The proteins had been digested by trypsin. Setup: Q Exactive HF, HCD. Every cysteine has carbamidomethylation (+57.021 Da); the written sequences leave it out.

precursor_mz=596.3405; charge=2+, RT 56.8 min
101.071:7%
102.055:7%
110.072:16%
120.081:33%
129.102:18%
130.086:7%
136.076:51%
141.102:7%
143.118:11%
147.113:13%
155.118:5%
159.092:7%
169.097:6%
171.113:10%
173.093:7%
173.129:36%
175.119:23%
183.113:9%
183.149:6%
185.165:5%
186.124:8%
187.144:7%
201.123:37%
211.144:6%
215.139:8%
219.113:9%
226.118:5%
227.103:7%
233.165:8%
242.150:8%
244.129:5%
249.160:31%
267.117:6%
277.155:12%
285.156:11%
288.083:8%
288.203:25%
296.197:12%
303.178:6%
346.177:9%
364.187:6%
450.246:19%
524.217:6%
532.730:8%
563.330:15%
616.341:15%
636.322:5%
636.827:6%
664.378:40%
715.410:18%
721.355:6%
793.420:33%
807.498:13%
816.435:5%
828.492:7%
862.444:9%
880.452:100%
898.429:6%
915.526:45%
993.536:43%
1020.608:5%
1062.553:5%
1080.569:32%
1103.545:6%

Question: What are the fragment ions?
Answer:
175.119: y1
288.203: y2
616.341: y5
715.410: y6
828.492: y7
915.526: y8
277.155: b2
364.187: b3
346.177: b3-H2O
249.160: a2
136.076: imm. Y

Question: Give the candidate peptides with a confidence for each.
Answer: LYSLVNVDLR
Match probability: 99%
Alternative assignments: nothing close
Likely interfering peptide: LSLSETLFQR, charge 2, m/z 597.33; its peaks: b2 201.123, y2 303.178, y3 450.246, y4 563.330, y5 664.378, y6 793.420, y7 880.452, y8 993.536, y9 1080.569